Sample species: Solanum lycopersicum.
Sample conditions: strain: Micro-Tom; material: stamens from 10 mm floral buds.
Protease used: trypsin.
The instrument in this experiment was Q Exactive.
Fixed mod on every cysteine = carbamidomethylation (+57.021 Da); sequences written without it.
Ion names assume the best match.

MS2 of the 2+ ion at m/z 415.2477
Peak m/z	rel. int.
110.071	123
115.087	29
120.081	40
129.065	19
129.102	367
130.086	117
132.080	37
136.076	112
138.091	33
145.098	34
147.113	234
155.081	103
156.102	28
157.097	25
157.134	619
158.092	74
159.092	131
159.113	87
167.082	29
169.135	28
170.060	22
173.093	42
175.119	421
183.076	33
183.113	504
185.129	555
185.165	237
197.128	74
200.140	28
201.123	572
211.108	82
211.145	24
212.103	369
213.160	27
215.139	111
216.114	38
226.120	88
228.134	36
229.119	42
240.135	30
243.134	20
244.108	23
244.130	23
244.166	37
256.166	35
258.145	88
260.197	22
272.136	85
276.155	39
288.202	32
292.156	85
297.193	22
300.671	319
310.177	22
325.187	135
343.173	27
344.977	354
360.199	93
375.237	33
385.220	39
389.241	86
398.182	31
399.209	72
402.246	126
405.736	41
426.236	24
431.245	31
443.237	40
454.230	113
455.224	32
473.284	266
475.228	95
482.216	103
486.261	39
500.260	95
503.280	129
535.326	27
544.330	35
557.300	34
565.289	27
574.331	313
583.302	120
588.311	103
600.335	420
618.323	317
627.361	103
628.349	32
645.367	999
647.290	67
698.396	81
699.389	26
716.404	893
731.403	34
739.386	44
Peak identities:
mz,ion
157.134,a2+
158.092,y1-NH3+
175.119,y1+
185.129,b2+
226.120,int(AAT-H2O)
244.130,int(AAT)
256.166,b3+
272.136,y2-NH3+
385.220,y3-NH3+
402.246,y3+
473.284,y4+
557.300,y5-NH3+
574.331,y5+
627.361,y6-H2O+
645.367,y6+
698.396,y7-H2O+
716.404,y7+
Sequences that fit:
1. IAATALNR (0.99)
Mods: none
Calculated mass: 828.4818 Da
Error: -1.1 ppm
Explained intensity: 39%
Backbone bonds with an ion: 6 of 7
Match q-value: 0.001
Source protein: Enoyl reductase (ER) domain-containing protein (LOC101268548, A0A3Q7F479)
Precursor neutral mass: 828.481 Da
Order taken from the database: L6-N7